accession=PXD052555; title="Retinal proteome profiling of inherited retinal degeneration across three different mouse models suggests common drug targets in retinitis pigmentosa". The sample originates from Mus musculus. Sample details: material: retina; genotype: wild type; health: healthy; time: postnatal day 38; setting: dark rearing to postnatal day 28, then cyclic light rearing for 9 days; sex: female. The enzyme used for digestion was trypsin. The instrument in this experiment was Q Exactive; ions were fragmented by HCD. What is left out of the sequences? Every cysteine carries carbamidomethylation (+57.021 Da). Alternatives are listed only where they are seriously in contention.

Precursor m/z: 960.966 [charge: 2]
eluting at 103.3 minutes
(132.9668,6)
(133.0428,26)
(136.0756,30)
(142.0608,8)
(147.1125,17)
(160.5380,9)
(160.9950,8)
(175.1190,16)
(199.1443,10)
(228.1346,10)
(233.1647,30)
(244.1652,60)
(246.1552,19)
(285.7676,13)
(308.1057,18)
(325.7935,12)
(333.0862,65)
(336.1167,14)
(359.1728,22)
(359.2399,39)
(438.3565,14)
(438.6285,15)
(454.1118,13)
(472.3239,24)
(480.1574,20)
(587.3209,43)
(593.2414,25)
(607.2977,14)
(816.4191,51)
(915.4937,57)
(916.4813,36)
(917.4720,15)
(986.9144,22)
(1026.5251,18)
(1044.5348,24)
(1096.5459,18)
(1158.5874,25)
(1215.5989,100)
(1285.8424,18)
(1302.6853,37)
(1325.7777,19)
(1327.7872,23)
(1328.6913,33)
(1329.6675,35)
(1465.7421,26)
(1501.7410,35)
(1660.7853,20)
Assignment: IFCGDLGNEVNDDILAR
Reliability: high
Formula: C81H129N23O29S
Calculated mass: 1919.9047 Da
Intensity explained: 49%
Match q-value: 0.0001
Protein's organism: Mus musculus
Order not shown by the fragments: I1-F2, C3-D5, N11-D13
Identified fragments: 133.04 = imm(C(cam)), 175.12 = y1, 233.16 = a2, 246.16 = y2, 333.09 = CGD internal, 359.24 = y3, 472.32 = y4, 480.16 = FCGD internal, 593.24 = b5, 816.42 = y7, 915.49 = y8, 1026.53 = y9-H2O, 1044.53 = y9, 1158.59 = y10, 1215.60 = y11, 1328.69 = y12, 1660.79 = y15